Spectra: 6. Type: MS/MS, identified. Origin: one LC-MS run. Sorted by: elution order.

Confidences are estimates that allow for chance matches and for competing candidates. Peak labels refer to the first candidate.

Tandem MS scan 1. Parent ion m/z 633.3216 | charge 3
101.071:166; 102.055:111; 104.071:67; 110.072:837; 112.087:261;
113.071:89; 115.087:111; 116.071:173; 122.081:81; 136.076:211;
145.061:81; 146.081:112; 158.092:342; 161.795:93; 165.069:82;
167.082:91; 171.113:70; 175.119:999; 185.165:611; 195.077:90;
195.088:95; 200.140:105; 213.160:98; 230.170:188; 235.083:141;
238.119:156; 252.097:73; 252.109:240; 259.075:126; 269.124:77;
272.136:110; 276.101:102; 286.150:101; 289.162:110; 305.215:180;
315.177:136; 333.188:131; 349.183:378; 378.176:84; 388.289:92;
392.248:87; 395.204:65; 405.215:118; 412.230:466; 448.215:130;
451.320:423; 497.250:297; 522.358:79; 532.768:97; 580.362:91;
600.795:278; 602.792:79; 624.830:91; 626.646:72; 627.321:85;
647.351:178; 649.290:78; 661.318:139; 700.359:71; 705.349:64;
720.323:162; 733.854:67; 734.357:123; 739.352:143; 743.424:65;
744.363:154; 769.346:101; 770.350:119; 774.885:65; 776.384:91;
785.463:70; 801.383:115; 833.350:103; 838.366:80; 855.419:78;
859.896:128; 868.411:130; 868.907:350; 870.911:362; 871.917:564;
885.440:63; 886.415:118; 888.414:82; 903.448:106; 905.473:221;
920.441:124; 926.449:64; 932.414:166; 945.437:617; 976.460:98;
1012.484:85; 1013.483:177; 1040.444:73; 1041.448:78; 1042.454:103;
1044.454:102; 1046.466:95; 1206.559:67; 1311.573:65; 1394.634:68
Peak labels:
101.071  Q immonium
112.087  R-NH3 immonium
158.092  y1-NH3
175.119  y1
305.215  cleaved tag
349.183  y3
392.248  a1
532.768  b7++
624.830  b9++
649.290  y6
720.323  y7
739.352  y14++
774.885  b12++
920.441  y9
1206.559  y12
Possible identities:
* [+304.2071]-DRDGTQSLAANDSSR as its M+1 isotope | highly likely, 90%

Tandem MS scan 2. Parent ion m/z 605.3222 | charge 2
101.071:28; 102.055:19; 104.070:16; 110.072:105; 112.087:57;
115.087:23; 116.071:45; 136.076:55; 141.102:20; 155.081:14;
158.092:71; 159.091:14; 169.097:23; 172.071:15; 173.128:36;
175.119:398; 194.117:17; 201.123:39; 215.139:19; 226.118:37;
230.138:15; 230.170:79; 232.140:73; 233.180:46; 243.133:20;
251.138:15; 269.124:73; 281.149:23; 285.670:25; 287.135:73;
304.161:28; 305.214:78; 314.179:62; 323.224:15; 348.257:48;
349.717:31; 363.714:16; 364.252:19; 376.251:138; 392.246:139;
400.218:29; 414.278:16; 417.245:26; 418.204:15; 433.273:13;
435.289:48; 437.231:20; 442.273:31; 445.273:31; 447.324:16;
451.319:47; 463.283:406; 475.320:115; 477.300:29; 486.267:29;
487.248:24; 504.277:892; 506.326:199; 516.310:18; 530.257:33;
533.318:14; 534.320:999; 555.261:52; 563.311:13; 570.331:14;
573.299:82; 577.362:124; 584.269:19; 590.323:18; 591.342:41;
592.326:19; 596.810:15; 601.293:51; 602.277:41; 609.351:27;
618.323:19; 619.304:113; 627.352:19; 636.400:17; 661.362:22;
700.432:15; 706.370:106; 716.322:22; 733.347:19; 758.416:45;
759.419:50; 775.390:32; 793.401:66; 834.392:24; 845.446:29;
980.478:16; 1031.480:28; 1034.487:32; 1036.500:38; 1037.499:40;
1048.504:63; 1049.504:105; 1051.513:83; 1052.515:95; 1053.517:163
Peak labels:
102.055  E immonium
112.087  R-NH3 immonium
158.092  y1-NH3
175.119  y1
287.135  y2-NH3
304.161  y2
305.214  cleaved tag
348.257  a1
376.251  b1
400.218  y3-NH3
417.245  y3
477.300  b2
486.267  y4-H2O
487.248  y4-NH3
504.277  y4
591.342  b3
596.810  precursor-NH3++
601.293  y5-H2O
602.277  y5-NH3
619.304  y5
706.370  b4
716.322  y6-NH3
733.347  y6
775.390  b5-H2O
793.401  b5
834.392  y7
Possible identities:
* [+304.2071]-ATNN[+0.9840]SLER | almost certain, 99%

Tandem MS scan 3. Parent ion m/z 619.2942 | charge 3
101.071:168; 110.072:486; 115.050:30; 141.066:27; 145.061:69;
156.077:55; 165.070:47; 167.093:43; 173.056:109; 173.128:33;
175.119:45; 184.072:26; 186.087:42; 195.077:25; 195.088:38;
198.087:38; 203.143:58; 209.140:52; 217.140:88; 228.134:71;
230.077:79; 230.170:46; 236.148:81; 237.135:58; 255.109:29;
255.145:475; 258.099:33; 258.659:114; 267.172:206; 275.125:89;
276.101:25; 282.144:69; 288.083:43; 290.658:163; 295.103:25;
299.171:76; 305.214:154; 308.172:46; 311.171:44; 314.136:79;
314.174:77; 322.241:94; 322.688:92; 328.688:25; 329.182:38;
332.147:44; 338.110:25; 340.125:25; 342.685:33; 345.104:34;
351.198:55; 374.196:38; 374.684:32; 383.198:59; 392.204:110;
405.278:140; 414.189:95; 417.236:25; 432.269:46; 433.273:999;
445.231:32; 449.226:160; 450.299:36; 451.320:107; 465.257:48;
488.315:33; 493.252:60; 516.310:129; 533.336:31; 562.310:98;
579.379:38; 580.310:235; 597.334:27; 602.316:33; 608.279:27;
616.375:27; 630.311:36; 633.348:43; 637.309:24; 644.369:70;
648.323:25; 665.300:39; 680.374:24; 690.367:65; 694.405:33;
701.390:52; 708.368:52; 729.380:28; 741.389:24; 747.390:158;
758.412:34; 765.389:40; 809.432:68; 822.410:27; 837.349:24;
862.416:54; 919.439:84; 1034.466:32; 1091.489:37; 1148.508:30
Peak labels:
101.071  Q immonium
110.072  H immonium
115.050  internal-GG
145.061  internal-GD-CO
167.093  internal-GH-CO
173.056  internal-GD
186.087  internal-QG
195.088  internal-GH
230.077  internal-GGD
237.135  y2-H2O
255.145  y2
275.125  internal-HH
276.101  internal-M[+15.9949]Q
288.083  internal-DGD
299.171  internal-GGAL
305.214  cleaved tag
308.172  internal-LGH
332.147  internal-GHH
345.104  internal-GDGD
374.196  y8++
392.204  y3
405.278  a1
433.273  b1
445.231  internal-LGHH
449.226  y4
516.310  b2-CH4SO
562.310  y5
580.310  b2
633.348  y6
644.369  b3-CH4SO
680.374  a3
690.367  y7
701.390  b4-CH4SO
708.368  b3
747.390  y8
758.412  b5-CH4SO
765.389  b4
822.410  b5
862.416  y9
919.439  y10
1034.466  y11
1091.489  y12
1148.508  y13
Possible identities:
* [+304.2071]-QM[+15.9949]QGGDGDGGALGHHV | almost certain, 99%

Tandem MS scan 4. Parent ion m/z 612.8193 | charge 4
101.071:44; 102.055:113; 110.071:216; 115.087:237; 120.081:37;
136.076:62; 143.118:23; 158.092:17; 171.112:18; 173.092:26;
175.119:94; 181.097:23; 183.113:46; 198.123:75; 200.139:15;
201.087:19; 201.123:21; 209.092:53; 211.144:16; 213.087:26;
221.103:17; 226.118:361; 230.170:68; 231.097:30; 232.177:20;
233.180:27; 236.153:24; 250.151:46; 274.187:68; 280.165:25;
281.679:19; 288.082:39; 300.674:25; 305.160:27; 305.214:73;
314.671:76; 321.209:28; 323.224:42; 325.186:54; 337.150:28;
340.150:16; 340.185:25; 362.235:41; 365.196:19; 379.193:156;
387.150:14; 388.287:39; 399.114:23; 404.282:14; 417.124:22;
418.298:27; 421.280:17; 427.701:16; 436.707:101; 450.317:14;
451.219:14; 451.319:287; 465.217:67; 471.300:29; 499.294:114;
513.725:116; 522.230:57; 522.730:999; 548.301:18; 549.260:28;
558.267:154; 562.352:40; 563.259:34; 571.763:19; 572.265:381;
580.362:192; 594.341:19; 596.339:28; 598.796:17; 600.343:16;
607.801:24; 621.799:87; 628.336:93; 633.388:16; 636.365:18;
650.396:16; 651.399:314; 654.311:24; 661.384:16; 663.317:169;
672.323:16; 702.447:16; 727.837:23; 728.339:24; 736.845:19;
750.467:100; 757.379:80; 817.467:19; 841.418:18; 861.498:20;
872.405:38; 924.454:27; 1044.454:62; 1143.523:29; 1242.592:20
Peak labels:
101.071  Q immonium
102.055  E immonium
110.071  H immonium
143.118  internal-VA-CO
171.112  internal-VA
173.092  internal-AE-CO
183.113  internal-VT-H2O
198.123  internal-PQ-CO
201.087  internal-AE
201.123  internal-VT
213.087  internal-TE-H2O
226.118  internal-PQ
231.097  internal-TE
250.151  b2++
281.679  y2-H2O++
288.082  internal-N[+0.9840]GD
305.214  cleaved tag
314.671  b3++
325.186  internal-PQV
362.235  b1
379.193  b4++
387.150  internal-N[+0.9840]GDV
417.124  internal-EN[+0.9840]GD
427.701  b5-H2O++
436.707  b5++
451.319  y1
465.217  b6++
471.300  a2
499.294  b2
513.725  b7-H2O++
522.730  b7++
562.352  y2-H2O
563.259  b8-H2O++
572.265  b8++
580.362  y2
600.343  a3
621.799  b9++
628.336  b3
633.388  y3-H2O
651.399  y3
663.317  b10-H2O++
672.323  b10++
727.837  b11-H2O++
728.339  b11-H2O++ 13C
736.845  b11++
750.467  y4
757.379  b4
861.498  y5-NH3
872.405  b5
1044.454  b7
1143.523  b8
1242.592  b9
Possible identities:
* [+304.2071]-GHEEN[+0.9840]GDVVTEPQVAEK[+304.2071] as its M+1 isotope | highly likely, 90%

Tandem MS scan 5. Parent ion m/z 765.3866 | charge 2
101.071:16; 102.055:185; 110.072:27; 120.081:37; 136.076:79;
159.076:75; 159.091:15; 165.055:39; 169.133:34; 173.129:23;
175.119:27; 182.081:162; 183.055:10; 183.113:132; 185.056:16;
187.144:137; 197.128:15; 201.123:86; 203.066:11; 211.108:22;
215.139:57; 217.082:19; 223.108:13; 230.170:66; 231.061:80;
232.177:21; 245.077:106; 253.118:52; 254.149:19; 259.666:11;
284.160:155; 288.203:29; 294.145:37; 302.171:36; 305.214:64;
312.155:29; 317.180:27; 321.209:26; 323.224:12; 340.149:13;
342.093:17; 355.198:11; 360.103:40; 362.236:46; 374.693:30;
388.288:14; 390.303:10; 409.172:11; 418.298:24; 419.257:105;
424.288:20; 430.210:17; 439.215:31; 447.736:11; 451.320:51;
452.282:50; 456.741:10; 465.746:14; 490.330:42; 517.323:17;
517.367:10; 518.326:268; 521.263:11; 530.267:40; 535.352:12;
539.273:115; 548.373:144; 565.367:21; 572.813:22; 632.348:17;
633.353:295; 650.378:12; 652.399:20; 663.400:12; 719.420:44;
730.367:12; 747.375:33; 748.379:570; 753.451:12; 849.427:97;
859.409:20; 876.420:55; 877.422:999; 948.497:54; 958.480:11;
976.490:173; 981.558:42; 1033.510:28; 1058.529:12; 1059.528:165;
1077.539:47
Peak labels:
102.055  E immonium
136.076  Y immonium
159.076  internal-SA
173.129  internal-VT-CO
182.081  y1
183.113  internal-VT-H2O
187.144  internal-TL-CO
197.128  internal-TL-H2O
201.123  internal-VT
203.066  internal-DD-CO
215.139  internal-TL
217.082  internal-DE-CO
231.061  internal-DD
245.077  internal-DE
253.118  y2
284.160  internal-TLS-H2O
302.171  internal-TLS
305.214  cleaved tag
340.149  y3
342.093  internal-DDE-H2O
360.103  internal-DDE
362.236  b1
419.257  b2
490.330  a3
518.326  b3
633.353  b4
730.367  b5-H2O
748.379  b5
849.427  a6
859.409  b6-H2O
877.422  b6
948.497  a7
958.480  b7-H2O
976.490  b7
1059.528  b8-H2O
1077.539  b8
Possible identities:
* [+304.2071]-GGVDDEVTLSAY | almost certain, 99%

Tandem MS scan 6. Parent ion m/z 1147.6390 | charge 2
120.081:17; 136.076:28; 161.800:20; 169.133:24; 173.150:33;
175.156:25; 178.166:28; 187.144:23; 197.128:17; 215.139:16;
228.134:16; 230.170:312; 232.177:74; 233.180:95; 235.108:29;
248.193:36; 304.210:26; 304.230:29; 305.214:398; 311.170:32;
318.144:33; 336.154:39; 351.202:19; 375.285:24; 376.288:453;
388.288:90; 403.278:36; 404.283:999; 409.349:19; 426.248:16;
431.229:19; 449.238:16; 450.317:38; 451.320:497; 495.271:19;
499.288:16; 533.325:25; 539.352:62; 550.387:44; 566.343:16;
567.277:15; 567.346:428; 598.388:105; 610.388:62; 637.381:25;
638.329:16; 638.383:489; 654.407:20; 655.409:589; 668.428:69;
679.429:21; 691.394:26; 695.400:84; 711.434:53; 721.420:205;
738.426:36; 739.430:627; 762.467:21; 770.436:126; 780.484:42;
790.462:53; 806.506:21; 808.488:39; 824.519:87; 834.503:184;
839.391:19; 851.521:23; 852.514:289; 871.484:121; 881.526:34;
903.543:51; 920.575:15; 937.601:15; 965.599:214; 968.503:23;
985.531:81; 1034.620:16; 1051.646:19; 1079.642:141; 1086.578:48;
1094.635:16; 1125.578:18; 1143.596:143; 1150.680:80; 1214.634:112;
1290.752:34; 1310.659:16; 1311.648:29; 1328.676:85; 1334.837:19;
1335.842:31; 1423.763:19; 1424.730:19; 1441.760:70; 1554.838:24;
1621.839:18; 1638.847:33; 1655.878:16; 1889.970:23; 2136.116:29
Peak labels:
120.081  F immonium
136.076  Y immonium
187.144  internal-TI-CO
197.128  internal-TI-H2O
215.139  internal-TI
228.134  internal-LN
235.108  internal-YA
305.214  cleaved tag
318.144  internal-YAT-H2O
336.154  internal-YAT
376.288  a1
404.283  b1
449.238  internal-YATI
451.320  y1
539.352  a2
567.346  b2
598.388  y2
610.388  a3
638.383  b3
655.409  y3
711.434  a4
721.420  b4-H2O
739.430  b4
770.436  y4
824.519  a5
834.503  b5-H2O
852.514  b5
871.484  y5
937.601  a6
965.599  b6
968.503  y6-NH3
985.531  y6
1051.646  a7
1079.642  b7
1086.578  y7
1125.578  y8-H2O
1143.596  y8
1150.680  b8
1214.634  y9
1310.659  y10-H2O
1311.648  y10-NH3
1328.676  y10
1424.730  y11-NH3
1441.760  y11
1554.838  y12
1621.839  b13-NH3
1655.878  y13
Possible identities:
* [+304.2071]-VYATILNAGTNTDGFK[+304.2071] as its M+1 isotope | almost certain, 99%

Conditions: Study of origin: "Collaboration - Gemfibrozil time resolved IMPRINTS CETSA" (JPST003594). In terms of species, the sample is from Homo sapiens. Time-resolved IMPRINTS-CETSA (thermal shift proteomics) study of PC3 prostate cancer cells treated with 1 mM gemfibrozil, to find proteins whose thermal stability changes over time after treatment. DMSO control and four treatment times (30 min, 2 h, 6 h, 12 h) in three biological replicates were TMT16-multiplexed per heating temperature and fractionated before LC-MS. Recorded for this sample: strain: PC3; fraction: 18. Proteolysis was carried out with trypsin. The instrument in this experiment was Q Exactive; ions were fragmented by HCD.